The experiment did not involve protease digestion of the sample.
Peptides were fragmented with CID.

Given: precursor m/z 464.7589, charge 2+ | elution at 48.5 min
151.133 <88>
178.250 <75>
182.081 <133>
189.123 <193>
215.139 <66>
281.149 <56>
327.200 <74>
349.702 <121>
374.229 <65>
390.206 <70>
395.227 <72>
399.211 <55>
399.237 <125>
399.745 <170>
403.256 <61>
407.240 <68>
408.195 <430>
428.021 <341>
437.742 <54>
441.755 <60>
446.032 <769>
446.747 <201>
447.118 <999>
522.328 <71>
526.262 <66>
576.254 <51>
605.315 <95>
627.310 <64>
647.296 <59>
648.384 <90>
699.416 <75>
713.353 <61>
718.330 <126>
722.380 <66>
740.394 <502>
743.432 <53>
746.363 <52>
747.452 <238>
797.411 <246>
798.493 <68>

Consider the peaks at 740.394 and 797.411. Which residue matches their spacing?
The two peaks differ by 57.017; this matches glycine (G), residue mass 57.021.

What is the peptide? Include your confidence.
SHSLTTLGL - 95%

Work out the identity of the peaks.
y2 189.123 | b8-H2O^2 390.206 | b8^2 399.211 | y4 403.256 | b5 526.262 | b6 627.310 | b7-H2O 722.380 | b7 740.394 | b8 797.411

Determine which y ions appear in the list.
y2 and y4.

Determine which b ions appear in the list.
b5, b6, b7 and b8.